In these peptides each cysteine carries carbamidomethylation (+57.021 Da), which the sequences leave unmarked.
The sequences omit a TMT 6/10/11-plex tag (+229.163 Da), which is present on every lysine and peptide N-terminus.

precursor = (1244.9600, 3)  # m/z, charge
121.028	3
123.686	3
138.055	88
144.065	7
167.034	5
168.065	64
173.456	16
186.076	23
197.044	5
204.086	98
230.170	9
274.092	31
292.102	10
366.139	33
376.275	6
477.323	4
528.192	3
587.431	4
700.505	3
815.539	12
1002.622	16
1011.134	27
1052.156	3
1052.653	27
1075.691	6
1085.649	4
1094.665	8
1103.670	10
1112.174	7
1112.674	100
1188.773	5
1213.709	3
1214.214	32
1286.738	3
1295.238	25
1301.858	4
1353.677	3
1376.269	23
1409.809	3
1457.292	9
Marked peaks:
ion	m/z
Y1(2+)	1112.674
HexNAc oxonium	204.086
HexNAc fragment oxonium	138.055
HexNAc-2H2O oxonium	168.065
HexHexNAc oxonium	366.139
Y2(2+)	1214.214
NeuAc-H2O oxonium	274.092
Y0(2+)	1011.134
Y3(2+)	1295.238
HexNAc-H2O oxonium	186.076
Y4(2+)	1376.269
b3	815.539
NeuAc oxonium	292.102
Y5(2+)	1457.292
intact tag	230.170
HexNAc fragment oxonium	144.065
b5	1075.691
y1	376.275
b6	1188.773
b7	1301.858
y2	477.323
b1	587.431
b2	700.505
Hex2HexNAc oxonium	528.192
Hits:
  KLDFIILN[+1710.5977]ETK selected as M+1, very likely, 90%
Mods: an N-glycan of composition HexNAc3Hex5NeuAc1 on N8 | Elemental formula: C151[13C]12H270N21[15N]3O72 | Calculated monoisotopic mass: 3730.8518 Da | Share of listed intensity explained: 84% | Bonds covered: 8 of 10 | Measured neutral mass: 3731.858 Da (M+1 peak)

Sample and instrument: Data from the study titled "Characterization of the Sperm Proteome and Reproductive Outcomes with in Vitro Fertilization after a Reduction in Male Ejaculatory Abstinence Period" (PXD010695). Sample origin: Homo sapiens. The sample: material: sperm from semen; clinical group: normal. For digestion, trypsin was used. Recorded with HCD fragmentation (instrument: Orbitrap Fusion).